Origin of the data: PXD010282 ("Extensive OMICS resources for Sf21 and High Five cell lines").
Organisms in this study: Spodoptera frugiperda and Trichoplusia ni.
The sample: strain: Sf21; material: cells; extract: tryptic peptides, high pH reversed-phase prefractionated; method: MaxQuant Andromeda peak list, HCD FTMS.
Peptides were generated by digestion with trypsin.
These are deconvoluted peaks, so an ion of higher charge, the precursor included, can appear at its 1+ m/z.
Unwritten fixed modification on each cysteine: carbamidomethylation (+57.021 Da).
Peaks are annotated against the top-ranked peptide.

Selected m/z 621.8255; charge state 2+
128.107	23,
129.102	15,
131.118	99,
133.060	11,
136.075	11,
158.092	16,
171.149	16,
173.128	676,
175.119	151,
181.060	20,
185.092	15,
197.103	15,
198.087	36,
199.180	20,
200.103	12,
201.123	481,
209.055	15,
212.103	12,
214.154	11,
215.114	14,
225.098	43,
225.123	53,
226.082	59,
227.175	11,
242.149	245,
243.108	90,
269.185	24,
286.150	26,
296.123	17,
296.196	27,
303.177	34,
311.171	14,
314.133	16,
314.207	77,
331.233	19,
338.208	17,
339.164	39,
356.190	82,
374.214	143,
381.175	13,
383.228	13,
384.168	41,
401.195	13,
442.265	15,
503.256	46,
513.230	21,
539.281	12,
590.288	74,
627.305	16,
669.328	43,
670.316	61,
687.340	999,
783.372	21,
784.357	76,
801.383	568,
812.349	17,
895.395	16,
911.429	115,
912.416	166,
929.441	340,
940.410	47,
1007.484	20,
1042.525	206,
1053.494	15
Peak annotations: 175.119 (y1), 303.177 (y2), 374.214 (y3), 503.256 (y4), 590.288 (y5), 687.340 (y6), 801.383 (y7), 401.195 (y7²⁺), 929.441 (y8), 1042.525 (y9), 201.123 (b2), 314.207 (b3), 442.265 (b4), 158.092 (y1-NH3), 286.150 (y2-NH3), 669.328 (y6-H2O), 670.316 (y6-NH3), 783.372 (y7-H2O), 784.357 (y7-NH3), 911.429 (y8-H2O), 912.416 (y8-NH3), 296.196 (b3-H2O), 539.281 (b5-NH3), 173.128 (a2), 185.092 (int. PS), 199.180 (int. II-CO), 200.103 (int. AQ), 212.103 (int. NP), 214.154 (int. IQ-CO), 215.114 (int. QN-CO), 227.175 (int. II), 242.149 (int. IQ), 243.108 (int. QN), 296.123 (int. PSE-H2O), 314.133 (int. PSE), 356.190 (int. IQN), 513.230 (int. PSEAQ)
Ranking:
1) SIIQNPSEAQR [near certain, 99%]
Mods: none | Calculated mass: 1241.6364 Da | Precursor error: +0.0 ppm | Intensity explained: 87% | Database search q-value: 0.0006